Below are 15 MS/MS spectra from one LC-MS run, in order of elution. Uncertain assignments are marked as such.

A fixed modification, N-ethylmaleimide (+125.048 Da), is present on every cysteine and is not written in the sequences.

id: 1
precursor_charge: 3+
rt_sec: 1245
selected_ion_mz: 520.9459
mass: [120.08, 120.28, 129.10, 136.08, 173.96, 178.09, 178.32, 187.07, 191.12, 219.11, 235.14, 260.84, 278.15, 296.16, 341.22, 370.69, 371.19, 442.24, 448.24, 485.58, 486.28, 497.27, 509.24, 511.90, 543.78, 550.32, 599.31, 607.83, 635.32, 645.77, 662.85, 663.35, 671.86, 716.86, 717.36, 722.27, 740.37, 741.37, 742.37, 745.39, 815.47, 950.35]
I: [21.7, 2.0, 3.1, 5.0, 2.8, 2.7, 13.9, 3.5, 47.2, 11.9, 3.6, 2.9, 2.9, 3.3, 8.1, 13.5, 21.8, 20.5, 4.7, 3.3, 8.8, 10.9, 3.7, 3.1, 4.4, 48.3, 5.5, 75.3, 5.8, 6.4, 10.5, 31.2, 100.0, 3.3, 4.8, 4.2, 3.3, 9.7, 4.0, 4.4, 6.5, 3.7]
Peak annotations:
815.47: y8
550.32: y10²⁺
607.83: y11²⁺
671.86: y12²⁺
745.39: y13²⁺
497.27: y13³⁺
219.11: b2
129.10: y1-H2O
599.31: y11-NH3²⁺
662.85: y12-H2O²⁺
663.35: y12-NH3²⁺
191.12: a2
120.08: Imm-F
Putative peptide: AFQDQRPGTSGLRK
ID confidence: 90%
Next best: none in contention
Mods: none; Calculated monoisotopic mass: 1559.8168 Da

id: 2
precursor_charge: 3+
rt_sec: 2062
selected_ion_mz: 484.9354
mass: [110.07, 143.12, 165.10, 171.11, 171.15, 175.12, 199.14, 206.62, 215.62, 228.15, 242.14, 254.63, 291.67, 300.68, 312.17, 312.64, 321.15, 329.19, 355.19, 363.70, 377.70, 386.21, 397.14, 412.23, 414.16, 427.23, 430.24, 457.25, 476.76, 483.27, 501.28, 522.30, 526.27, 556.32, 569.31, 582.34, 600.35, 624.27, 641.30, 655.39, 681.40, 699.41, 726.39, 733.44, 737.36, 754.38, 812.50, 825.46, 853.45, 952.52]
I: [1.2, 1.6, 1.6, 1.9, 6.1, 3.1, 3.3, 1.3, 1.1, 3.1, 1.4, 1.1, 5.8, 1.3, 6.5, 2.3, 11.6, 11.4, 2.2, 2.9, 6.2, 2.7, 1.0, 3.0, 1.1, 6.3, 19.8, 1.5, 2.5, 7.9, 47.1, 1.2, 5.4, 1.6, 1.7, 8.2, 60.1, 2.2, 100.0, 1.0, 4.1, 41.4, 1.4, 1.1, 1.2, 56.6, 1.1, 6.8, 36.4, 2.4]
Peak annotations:
175.12: y1
329.19: y3
165.10: y3²⁺
430.24: y4
215.62: y4²⁺
501.28: y5
600.35: y6
300.68: y6²⁺
699.41: y7
812.50: y8
228.15: b2
412.23: b4
206.62: b4²⁺
526.27: b5
641.30: b6
321.15: b6²⁺
754.38: b7
377.70: b7²⁺
853.45: b8
427.23: b8²⁺
952.52: b9
476.76: b9²⁺
312.17: y3-NH3
483.27: y5-H2O
242.14: y5-H2O²⁺
582.34: y6-H2O
291.67: y6-H2O²⁺
681.40: y7-H2O
254.63: b5-H2O²⁺
624.27: b6-NH3
312.64: b6-NH3²⁺
737.36: b7-NH3
726.39: a7
825.46: a8
143.12: VA-CO internal
171.11: VA internal
171.15: VV-CO internal
199.14: VV internal
414.16: PSND internal
Putative peptide: RAPSNDIVVATPGR
ID confidence: 99%
Next best: none in contention
Mods: none; Calculated monoisotopic mass: 1451.7845 Da

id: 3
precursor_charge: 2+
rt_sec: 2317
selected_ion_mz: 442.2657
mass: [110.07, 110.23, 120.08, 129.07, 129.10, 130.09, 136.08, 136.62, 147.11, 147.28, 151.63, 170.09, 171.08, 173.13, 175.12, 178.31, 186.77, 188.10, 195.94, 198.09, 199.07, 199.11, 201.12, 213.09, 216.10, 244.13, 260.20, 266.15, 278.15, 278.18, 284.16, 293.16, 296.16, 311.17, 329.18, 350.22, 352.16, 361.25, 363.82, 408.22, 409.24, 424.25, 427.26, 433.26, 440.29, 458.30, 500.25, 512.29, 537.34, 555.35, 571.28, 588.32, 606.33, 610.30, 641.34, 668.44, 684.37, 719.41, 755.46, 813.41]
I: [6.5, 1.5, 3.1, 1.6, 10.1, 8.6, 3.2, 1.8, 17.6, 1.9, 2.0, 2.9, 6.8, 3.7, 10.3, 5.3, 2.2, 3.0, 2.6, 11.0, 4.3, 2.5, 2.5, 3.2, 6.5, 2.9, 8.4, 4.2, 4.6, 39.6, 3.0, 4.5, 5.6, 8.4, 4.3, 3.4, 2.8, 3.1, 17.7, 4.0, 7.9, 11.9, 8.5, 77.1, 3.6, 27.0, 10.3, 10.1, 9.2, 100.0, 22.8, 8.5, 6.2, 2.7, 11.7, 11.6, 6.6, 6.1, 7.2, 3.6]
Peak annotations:
147.11: y1
260.20: y2
361.25: y3
458.30: y4
555.35: y5
278.18: y5²⁺
668.44: y6
216.10: b2
329.18: b3
129.10: y1-H2O
130.09: y1-NH3
440.29: y4-H2O
537.34: y5-H2O
198.09: b2-H2O
199.07: b2-NH3
311.17: b3-H2O
408.22: b4-H2O
606.33: b6-H2O
719.41: b7-H2O
188.10: a2
433.26: prec-H2O²⁺
173.13: SL-CO internal
199.11: PT internal
201.12: SL internal
278.15: PPT-H2O internal
296.16: PPT internal
409.24: LPPT internal
Putative peptide: QSLPPTLK
ID confidence: 99%
Next best: none in contention
Mods: none; Calculated monoisotopic mass: 882.5175 Da
Probable co-eluting peptide: DRIDAIESLHR (3+), giving y1 175.12, b4 500.25, y4 512.29, b5 571.28, y5 641.34, b6 684.37, b7 813.41

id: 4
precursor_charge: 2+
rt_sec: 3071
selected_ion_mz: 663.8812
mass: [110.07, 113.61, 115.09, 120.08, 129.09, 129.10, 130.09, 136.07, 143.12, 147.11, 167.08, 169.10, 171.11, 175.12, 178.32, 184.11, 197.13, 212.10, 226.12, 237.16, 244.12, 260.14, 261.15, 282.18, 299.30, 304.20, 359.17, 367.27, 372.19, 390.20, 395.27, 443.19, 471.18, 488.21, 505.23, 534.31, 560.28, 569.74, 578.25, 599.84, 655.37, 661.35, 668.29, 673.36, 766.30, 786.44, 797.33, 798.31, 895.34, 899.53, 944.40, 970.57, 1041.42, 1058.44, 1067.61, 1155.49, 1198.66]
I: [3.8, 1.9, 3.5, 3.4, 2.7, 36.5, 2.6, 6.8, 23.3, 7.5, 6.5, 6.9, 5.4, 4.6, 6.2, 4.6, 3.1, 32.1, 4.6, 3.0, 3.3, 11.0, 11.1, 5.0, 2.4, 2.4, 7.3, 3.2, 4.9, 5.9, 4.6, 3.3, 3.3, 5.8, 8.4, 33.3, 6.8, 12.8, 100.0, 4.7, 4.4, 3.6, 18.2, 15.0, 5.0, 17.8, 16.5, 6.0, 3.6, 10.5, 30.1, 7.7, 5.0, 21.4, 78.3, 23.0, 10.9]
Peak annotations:
175.12: y1
560.28: y4
673.36: y5
786.44: y6
899.53: y7
970.57: y8
1067.61: y9
534.31: y9²⁺
1198.66: y10
599.84: y10²⁺
260.14: b2
655.37: prec-NH3²⁺
282.18: PAL internal
Putative peptide: KMPALLLEQQR
ID confidence: 99%
Next best: none in contention
Mods: none; Calculated monoisotopic mass: 1325.7489 Da

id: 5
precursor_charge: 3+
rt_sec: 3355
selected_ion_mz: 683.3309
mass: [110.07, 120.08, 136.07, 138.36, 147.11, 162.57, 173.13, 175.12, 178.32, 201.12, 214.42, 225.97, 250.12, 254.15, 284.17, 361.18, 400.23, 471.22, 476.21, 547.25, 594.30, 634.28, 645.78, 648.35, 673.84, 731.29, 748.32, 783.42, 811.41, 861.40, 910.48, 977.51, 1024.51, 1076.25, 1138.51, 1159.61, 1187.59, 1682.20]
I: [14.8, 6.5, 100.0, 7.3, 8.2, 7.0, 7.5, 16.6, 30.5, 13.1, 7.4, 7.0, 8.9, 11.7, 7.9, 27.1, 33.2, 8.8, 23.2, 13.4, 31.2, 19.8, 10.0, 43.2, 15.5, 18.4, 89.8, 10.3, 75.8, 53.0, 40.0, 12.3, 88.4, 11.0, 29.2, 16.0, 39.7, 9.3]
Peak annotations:
175.12: y1
361.18: y3
476.21: y4
547.25: y5
634.28: y6
748.32: y7
861.40: y8
1138.51: y10
648.35: b6
811.41: b7
910.48: b8
1024.51: b9
1187.59: b10
594.30: b10²⁺
731.29: y7-NH3
783.42: a7
173.13: SL-CO internal
201.12: SL internal
136.07: Imm-Y
Putative peptide: RSLGYAYVNYLNSADGER
ID confidence: 99%
Next best: none in contention
Mods: none; Calculated monoisotopic mass: 2046.9759 Da

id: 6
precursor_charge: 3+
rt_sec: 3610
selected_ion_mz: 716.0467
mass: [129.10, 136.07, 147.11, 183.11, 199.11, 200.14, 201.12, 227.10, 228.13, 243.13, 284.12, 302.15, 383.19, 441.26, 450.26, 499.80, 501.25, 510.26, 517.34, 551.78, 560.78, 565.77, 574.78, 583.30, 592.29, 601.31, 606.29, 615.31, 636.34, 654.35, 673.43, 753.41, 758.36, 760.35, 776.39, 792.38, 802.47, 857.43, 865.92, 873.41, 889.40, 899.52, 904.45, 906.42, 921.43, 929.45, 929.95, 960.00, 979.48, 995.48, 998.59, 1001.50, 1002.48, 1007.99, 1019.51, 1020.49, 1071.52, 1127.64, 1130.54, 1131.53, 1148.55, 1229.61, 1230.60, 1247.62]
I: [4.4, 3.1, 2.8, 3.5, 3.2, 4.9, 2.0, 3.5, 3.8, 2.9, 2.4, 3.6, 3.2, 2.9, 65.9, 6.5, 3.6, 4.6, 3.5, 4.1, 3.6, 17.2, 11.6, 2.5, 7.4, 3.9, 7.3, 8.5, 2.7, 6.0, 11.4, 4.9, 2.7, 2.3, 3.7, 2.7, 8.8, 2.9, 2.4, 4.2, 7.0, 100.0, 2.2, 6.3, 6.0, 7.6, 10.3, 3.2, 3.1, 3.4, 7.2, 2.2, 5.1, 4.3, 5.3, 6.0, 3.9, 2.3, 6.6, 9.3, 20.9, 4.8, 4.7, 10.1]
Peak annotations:
147.11: y1
517.34: y5
673.43: y7
802.47: y8
899.52: y9
450.26: y9²⁺
998.59: y10
499.80: y10²⁺
1127.64: y11
960.00: y17²⁺
228.13: b2
906.42: b7
1019.51: b8
510.26: b8²⁺
1148.55: b9
574.78: b9²⁺
1247.62: b10
865.92: b15²⁺
129.10: y1-H2O
441.26: y9-H2O²⁺
760.35: b6-NH3
889.40: b7-NH3
1001.50: b8-H2O
1002.48: b8-NH3
501.25: b8-H2O²⁺
1130.54: b9-H2O
1131.53: b9-NH3
565.77: b9-H2O²⁺
1229.61: b10-H2O
1230.60: b10-NH3
615.31: b10-H2O²⁺
857.43: b15-NH3²⁺
200.14: a2
199.11: PE-CO internal
227.10: PE internal
243.13: EL internal
284.12: PEG internal
383.19: VPEG internal
136.07: Imm-Y
Putative peptide: QVYKEEELEVPEGVTVAVK
ID confidence: 99%
Next best: none in contention
Mods: none; Calculated monoisotopic mass: 2145.1205 Da

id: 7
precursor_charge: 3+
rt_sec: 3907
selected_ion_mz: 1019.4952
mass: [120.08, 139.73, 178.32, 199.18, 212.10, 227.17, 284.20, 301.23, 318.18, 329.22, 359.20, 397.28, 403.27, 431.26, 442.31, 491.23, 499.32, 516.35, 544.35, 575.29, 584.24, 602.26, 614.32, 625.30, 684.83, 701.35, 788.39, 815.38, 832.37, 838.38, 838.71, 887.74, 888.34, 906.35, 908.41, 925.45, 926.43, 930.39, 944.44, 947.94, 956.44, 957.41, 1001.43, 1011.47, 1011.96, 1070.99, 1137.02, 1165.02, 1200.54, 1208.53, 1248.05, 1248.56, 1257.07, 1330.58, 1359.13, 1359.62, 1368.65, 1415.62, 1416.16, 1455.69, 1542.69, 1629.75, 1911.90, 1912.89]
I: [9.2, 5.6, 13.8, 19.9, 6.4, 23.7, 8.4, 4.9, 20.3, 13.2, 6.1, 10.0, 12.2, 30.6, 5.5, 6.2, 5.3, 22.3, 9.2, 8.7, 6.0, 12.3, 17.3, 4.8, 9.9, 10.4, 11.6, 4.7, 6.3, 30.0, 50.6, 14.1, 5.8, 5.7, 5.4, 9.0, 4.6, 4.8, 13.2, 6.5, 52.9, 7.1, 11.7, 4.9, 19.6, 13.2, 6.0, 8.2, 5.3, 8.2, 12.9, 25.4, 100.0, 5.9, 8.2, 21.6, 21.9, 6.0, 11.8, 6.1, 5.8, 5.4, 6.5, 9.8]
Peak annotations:
359.20: y3
614.32: y6
701.35: y7
788.39: y8
925.45: y9
1200.54: y12
1368.65: y14
684.83: y14²⁺
1455.69: y15
1542.69: y16
1629.75: y17
815.38: y17²⁺
1911.90: y20
956.44: y20²⁺
1070.99: y22²⁺
1165.02: y24²⁺
1208.53: y25²⁺
1257.07: y26²⁺
1330.58: y27²⁺
1359.13: y28²⁺
227.17: b2
397.28: b4
544.35: b5
908.41: y9-NH3
947.94: y20-NH3²⁺
1011.47: y21-H2O²⁺
1011.96: y21-NH3²⁺
1248.05: y26-H2O²⁺
1248.56: y26-NH3²⁺
199.18: a2
516.35: a5
212.10: PN internal
284.20: LLG internal
318.18: LGF internal
431.26: LLGF internal
602.26: PSGMTQ internal
120.08: Imm-F
1359.62: y28²⁺ M+1
1912.89: y20 M+1
Putative peptide: ILLGFPSGMTQPNASSSPASSTHSSPGTSPR
ID confidence: 99%
Next best: none in contention
Mods: none; Calculated monoisotopic mass: 3055.4669 Da; From protein: BY PROTMAP: gi|472582733|gb|EMS20404.1| WD repeat protein YBl104C-like protein [Rhodosporidium toruloides NP11] gi|647401987|emb|CDR48294.1| RHTO0S17e00584g1_1 [Rhodosporidium toruloides] (FGENESH: predicted gene_13.126, A0A0K3CPQ7)

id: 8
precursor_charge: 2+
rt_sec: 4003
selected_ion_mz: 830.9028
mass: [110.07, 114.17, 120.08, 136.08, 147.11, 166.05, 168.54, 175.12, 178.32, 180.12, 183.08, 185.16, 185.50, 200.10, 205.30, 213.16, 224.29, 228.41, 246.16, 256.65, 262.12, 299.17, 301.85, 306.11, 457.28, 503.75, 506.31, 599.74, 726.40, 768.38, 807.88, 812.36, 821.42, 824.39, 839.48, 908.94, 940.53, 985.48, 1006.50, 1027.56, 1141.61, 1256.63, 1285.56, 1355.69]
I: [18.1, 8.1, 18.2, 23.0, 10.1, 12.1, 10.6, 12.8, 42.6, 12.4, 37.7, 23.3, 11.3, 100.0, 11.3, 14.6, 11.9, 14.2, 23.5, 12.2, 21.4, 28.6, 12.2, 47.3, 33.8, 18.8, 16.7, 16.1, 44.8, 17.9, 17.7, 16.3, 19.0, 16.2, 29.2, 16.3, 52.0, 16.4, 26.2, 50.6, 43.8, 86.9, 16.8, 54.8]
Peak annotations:
175.12: y1
246.16: y2
506.31: y4
726.40: y6
839.48: y7
940.53: y8
1027.56: y9
1141.61: y10
1256.63: y11
1355.69: y12
306.11: b3
1285.56: b12-NH3
120.08: Imm-F
136.08: Imm-Y
Putative peptide: TGM(ox)VDNSTLGYFIAR
ID confidence: 99%
Next best: none in contention
Mods: oxidation on M3; Calculated monoisotopic mass: 1659.7927 Da

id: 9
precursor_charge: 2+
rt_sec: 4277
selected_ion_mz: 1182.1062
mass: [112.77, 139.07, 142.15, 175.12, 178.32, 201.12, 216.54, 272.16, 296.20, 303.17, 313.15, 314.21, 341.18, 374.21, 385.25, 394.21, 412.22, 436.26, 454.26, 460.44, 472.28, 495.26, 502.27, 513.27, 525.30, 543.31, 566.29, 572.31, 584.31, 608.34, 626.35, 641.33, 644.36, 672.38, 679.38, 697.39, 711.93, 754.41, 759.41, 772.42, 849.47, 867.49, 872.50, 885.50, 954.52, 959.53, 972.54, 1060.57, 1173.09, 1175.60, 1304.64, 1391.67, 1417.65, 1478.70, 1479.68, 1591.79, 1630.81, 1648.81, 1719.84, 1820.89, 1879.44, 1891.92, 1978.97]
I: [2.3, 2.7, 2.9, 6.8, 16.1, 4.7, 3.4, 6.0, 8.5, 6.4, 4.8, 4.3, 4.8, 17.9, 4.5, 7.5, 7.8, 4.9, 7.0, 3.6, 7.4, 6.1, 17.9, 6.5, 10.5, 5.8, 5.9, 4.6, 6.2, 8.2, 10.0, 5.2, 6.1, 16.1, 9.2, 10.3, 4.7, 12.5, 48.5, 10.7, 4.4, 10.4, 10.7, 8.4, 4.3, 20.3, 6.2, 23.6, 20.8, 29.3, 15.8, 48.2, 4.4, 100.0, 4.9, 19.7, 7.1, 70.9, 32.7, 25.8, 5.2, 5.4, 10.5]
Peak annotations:
175.12: y1
303.17: y2
374.21: y3
502.27: y4
672.38: y6
759.41: y7
872.50: y8
959.53: y9
1060.57: y10
1175.60: y11
1304.64: y12
1391.67: y13
1478.70: y14
1591.79: y15
1648.81: y16
1719.84: y17
1820.89: y18
1891.92: y19
1978.97: y20
201.12: b2
314.21: b3
385.25: b4
472.28: b5
543.31: b6
644.36: b7
772.42: b9
885.50: b10
972.54: b11
1630.81: y16-H2O
296.20: b3-H2O
454.26: b5-H2O
525.30: b6-H2O
626.35: b7-H2O
697.39: b8-H2O
754.41: b9-H2O
867.49: b10-H2O
954.52: b11-H2O
1173.09: prec-H2O²⁺
272.16: SLA internal
Putative peptide: LSLASATAGLSSEDTSISGLQAQR
ID confidence: 99%
Next best: none in contention
Mods: none; Calculated monoisotopic mass: 2362.1976 Da; From protein: histidine kinase (FGENESH: predicted gene_5.592, A0A0K3CJ16)

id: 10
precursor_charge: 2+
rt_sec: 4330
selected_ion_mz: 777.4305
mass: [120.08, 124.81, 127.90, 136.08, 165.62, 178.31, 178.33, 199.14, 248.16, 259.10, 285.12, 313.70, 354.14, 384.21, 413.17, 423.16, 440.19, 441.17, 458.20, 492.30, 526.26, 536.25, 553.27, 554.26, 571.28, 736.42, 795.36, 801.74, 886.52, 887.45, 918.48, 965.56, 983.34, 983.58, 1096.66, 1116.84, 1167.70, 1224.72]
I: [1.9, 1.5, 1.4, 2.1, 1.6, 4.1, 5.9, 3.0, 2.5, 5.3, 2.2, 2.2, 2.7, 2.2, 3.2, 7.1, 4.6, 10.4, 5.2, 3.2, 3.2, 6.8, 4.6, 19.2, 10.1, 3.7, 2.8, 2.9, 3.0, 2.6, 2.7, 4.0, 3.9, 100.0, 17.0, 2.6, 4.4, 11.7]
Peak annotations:
248.16: y2
886.52: y8
983.58: y9
492.30: y9²⁺
1096.66: y10
1167.70: y11
1224.72: y12
259.10: b3
458.20: b6
571.28: b7
965.56: y9-H2O
440.19: b6-H2O
441.17: b6-NH3
553.27: b7-H2O
554.26: b7-NH3
Putative peptide: SGNAGALPPDLSLITK
ID confidence: 90%
Next best: none in contention
Mods: none; Calculated monoisotopic mass: 1552.8461 Da

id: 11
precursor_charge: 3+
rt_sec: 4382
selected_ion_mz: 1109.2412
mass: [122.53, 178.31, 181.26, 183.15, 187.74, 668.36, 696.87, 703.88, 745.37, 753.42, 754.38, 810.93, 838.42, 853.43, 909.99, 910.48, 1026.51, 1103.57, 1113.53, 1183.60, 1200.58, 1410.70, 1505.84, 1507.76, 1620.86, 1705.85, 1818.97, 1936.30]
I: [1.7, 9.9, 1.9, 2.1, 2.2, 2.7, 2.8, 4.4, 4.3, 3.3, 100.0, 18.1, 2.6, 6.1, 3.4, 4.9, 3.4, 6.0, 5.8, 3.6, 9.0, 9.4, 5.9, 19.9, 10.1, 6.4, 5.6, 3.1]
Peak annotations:
838.42: y8
1026.51: y10
1113.53: y11
1200.58: y12
1410.70: y14
1507.76: y15
754.38: y15²⁺
1705.85: y17
853.43: y17²⁺
668.36: b12²⁺
703.88: b13²⁺
1505.84: b14
753.42: b14²⁺
1620.86: b15
810.93: b15²⁺
1818.97: b17
909.99: b17²⁺
745.37: y15-H2O²⁺
183.15: a2
1103.57: prec-NH3³⁺
Putative peptide: LPQVDDSRPTLLAVDPTPPISSTSSSSTSLTR
ID confidence: 90%
Next best: none in contention
Mods: none; Calculated monoisotopic mass: 3324.7049 Da; From protein: CPSF A subunit region-domain containing protein (FGENESH: predicted gene_6.2, A0A0K3CBU2)

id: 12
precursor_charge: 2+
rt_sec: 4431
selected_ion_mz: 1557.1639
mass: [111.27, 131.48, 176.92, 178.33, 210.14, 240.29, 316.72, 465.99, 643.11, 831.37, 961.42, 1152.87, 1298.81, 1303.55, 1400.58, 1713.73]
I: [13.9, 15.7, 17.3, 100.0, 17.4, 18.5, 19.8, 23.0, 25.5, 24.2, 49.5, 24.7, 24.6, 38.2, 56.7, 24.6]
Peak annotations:
831.37: y8
1400.58: y15
961.42: b12
1303.55: b15
1713.73: b21
Putative peptide: AYGAAGGAPGGMPNMPGGAGAPGAGGDDGPSVEEVD
ID confidence: 60%
Next best: none in contention

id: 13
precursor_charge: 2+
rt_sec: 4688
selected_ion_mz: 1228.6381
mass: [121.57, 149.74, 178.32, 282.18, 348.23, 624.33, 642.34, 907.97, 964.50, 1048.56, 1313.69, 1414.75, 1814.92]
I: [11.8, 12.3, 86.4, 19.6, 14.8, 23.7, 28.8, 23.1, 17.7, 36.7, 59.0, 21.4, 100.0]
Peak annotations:
1313.69: y12
1414.75: y13
1814.92: y17
907.97: y17²⁺
964.50: y18²⁺
1048.56: y20²⁺
642.34: b7
624.33: b7-H2O
282.18: PAL internal
Putative peptide: SATTPALPTTTTPSAPLSNLEVMR
ID confidence: 60%
Next best: none in contention

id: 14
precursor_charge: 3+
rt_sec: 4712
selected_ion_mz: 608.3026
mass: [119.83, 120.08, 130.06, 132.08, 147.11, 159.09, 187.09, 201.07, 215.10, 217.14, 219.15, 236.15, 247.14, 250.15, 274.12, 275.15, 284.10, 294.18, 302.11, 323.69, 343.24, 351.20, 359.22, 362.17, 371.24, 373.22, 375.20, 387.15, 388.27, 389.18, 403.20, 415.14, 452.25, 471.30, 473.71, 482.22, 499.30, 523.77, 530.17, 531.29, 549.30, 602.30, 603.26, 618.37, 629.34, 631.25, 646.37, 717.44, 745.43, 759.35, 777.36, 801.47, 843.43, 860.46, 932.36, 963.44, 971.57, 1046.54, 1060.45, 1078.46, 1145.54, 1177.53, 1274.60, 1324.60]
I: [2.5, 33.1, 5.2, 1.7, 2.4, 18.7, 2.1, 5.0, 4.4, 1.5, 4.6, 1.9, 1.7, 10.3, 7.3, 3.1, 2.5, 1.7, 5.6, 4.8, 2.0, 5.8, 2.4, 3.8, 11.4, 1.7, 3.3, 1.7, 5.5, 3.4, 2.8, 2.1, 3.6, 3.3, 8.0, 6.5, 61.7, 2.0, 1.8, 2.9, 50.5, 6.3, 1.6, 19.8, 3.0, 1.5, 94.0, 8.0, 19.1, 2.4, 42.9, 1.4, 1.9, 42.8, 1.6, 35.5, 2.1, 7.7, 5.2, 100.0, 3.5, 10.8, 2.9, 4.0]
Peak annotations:
147.11: y1
294.18: y2
351.20: y3
452.25: y4
549.30: y5
275.15: y5²⁺
777.36: y6
389.18: y6²⁺
963.44: y7
482.22: y7²⁺
1078.46: y8
1177.53: y9
1324.60: y10
371.24: b3
499.30: b4
250.15: b4²⁺
646.37: b5
323.69: b5²⁺
745.43: b6
373.22: b6²⁺
860.46: b7
1046.54: b8
523.77: b8²⁺
1274.60: b9
531.29: y5-H2O
759.35: y6-H2O
473.71: y7-NH3²⁺
1060.45: y8-H2O
629.34: b5-NH3
843.43: b7-NH3
343.24: a3
471.30: a4
618.37: a5
717.44: a6
602.30: prec-H2O³⁺
215.10: VD internal
219.15: FV-CO internal
247.14: FV internal
274.12: DW-CO internal
302.11: DW internal
362.17: FVD internal
375.20: QFV internal
387.15: WC-CO internal
403.20: PTGF internal
415.14: WC internal
530.17: DWC internal
120.08: Imm-F
159.09: Imm-W
Putative peptide: RTIQFVDWCPTGFK
ID confidence: 99%
Next best: none in contention
Mods: only the fixed ones; Calculated monoisotopic mass: 1821.8872 Da

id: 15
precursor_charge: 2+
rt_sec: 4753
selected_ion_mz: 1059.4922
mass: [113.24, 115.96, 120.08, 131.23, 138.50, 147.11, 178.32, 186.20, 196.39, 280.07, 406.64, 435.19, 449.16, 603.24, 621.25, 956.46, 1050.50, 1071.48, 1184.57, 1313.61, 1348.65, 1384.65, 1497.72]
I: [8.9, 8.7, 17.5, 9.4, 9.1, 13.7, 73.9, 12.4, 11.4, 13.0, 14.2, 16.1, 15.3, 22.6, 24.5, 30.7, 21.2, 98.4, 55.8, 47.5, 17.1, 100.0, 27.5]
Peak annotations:
147.11: y1
956.46: y8
1071.48: y9
1184.57: y10
1313.61: y11
1384.65: y12
1497.72: y13
435.19: b4
621.25: b6
603.24: b6-H2O
449.16: AFDD internal
120.08: Imm-F
Putative peptide: TAFDDAIAELDTLSEESYK
ID confidence: 90%
Next best: none in contention
Mods: none; Calculated monoisotopic mass: 2116.9688 Da

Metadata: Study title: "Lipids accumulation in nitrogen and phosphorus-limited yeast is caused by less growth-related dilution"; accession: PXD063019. The study's record names Yarrowia lipolytica and Rhodotorula toruloides. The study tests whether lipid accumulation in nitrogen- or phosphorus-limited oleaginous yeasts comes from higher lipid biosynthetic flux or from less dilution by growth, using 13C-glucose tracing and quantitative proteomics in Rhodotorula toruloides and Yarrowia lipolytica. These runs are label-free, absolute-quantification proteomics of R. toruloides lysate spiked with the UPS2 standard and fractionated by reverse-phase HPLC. The sample: strain: IFO0880; material: cells; method: label-free data-dependent acquisition, Orbitrap Fusion Lumos. The proteins had been digested by trypsin. Fragmentation: HCD.